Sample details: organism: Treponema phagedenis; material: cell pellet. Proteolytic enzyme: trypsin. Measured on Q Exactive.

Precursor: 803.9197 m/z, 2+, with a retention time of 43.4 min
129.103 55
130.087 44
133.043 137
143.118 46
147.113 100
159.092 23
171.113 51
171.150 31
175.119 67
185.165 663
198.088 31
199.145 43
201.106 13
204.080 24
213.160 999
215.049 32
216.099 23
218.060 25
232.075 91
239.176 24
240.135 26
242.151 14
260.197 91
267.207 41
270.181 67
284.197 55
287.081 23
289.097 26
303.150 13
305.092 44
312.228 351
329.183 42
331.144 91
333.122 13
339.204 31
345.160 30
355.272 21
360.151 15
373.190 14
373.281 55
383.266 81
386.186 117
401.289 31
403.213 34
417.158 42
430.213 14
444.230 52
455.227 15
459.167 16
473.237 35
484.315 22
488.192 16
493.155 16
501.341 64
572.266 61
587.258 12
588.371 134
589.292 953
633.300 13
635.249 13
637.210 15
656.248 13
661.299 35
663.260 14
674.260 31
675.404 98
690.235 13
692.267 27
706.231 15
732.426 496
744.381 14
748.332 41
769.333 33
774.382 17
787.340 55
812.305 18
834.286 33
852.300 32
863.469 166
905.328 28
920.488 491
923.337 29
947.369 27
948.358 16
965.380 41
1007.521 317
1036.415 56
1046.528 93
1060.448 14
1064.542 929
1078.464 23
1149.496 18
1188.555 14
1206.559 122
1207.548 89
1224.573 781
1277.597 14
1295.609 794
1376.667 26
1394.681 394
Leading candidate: IVVAC[+57.0215]GSGMGSSQIIK
Confidence in the match: 99%
Could also be: -
Formula: C67H119N19O22S2
Calculated mass: 1605.8218 Da
Precursor error: +1.9 ppm
Matched intensity: 77%
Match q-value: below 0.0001
Peak labels: 129.103 y1-H2O | 130.087 y1-NH3 | 133.043 Imm-C(cam) | 143.118 int. VA-CO | 147.113 y1 | 171.113 int. VA | 171.150 int. VV-CO | 185.165 a2 | 198.088 int. SQ-H2O | 199.145 int. VV | 204.080 int. AC[+57.0215]-CO | 213.160 b2 | 216.099 int. SQ | 218.060 int. C[+57.0215]G | 232.075 int. AC[+57.0215] | 242.151 int. QI | 260.197 y2 | 270.181 int. VVA | 287.081 int. C[+57.0215]GS-H2O | 289.097 int. AC[+57.0215]G | 305.092 int. C[+57.0215]GS | 312.228 b3 | 329.183 int. SQI | 331.144 int. VAC[+57.0215] | 333.122 int. GSGM | 355.272 y3-H2O | 360.151 int. GSSQ | 373.281 y3 | 383.266 b4 | 430.213 int. VVAC[+57.0215] | 484.315 y4-NH3 | 501.341 y4 | 588.371 y5 | 675.404 y6 | 732.426 y7 | 863.469 y8 | 920.488 y9 | 1007.521 y10 | 1046.528 y11-H2O | 1064.542 y11 | 1206.559 y12-H2O | 1207.548 y12-NH3 | 1224.573 y12 | 1277.597 y13-H2O | 1295.609 y13 | 1376.667 y14-H2O | 1394.681 y14